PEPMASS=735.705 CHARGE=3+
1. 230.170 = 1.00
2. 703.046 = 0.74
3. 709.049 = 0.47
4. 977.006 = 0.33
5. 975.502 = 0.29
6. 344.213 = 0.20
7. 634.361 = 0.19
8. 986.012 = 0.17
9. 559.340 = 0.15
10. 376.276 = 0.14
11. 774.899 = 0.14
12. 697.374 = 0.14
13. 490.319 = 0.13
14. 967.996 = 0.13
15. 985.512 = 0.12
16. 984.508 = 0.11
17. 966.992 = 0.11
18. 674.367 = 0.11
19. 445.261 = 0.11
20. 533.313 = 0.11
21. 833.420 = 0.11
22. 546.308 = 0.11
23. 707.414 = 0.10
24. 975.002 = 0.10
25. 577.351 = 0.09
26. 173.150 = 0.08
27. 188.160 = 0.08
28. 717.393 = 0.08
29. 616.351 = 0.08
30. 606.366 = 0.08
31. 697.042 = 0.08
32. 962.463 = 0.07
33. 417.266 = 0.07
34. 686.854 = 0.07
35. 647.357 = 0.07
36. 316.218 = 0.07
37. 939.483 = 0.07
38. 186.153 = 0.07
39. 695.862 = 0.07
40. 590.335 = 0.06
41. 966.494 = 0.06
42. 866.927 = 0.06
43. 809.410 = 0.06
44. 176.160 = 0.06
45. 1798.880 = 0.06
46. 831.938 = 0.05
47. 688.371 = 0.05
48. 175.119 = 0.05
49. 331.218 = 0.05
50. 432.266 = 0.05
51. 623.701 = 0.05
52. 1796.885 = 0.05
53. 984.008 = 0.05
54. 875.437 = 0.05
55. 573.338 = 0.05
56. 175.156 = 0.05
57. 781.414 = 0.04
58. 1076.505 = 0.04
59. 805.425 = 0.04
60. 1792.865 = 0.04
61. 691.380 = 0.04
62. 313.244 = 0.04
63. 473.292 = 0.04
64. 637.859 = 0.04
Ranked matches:
1) [+229.1629]-NTTTGEENK[+229.1629]DS[+79.9663]NK[+229.1629] [99%]
Mods: a TMT 6/10/11-plex tag on the N-terminus, a TMT 6/10/11-plex tag on K9, phosphorylation on S11 and a TMT 6/10/11-plex tag on K13
Elemental formula: C79[13C]12H153N21[15N]3O36P
Theoretical neutral mass: 2204.0931 Da
Matched intensity: 49%
Backbone bonds with an ion: 11 of 12
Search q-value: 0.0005
Protein's organism: Plasmodium falciparum
Observed mass: 2204.093 Da
Labelled peaks: 376.276 y1 | 490.319 y2 | 686.854 y7^2 | 344.213 b1 | 445.261 b2 | 546.308 b3 | 647.357 b4 | 833.420 b6 | 962.463 b7 | 1076.505 b8 | 717.393 b9^2 | 774.899 b10^2 | 473.292 y2-NH3 | 559.340 y3-H3PO4 | 674.367 y4-H3PO4 | 573.338 y6-H3PO4^2 | 637.859 y7-H3PO4^2 | 781.414 y10-H3PO4^2 | 831.938 y11-H3PO4^2 | 809.410 b11-H3PO4^2 | 316.218 a1 | 417.266 a2 | 805.425 a6 | 703.046 precursor-H3PO4^3 | 230.170 cleaved tag

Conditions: In terms of species, the sample is from Plasmodium falciparum 3D7. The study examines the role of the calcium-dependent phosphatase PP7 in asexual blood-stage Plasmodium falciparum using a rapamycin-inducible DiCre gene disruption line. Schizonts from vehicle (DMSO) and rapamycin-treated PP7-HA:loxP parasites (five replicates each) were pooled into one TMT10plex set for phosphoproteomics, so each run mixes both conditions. Conditions of this sample: strain: 3D7 DiCre PP7-HA:loxP; material: schizonts (saponin-lysed parasite pellet); medium: RPMI 1640 with Albumax II in human erythrocytes; extract: SMOAC phosphopeptide enrichment, basic reversed-phase fractionation; tmt channels: vehicle (DMSO) vs rapamycin-induced PP7 disruption, 5 each; fraction: fraction 4. Enzymatic digestion was performed using trypsin. Instrument: Orbitrap Eclipse, HCD.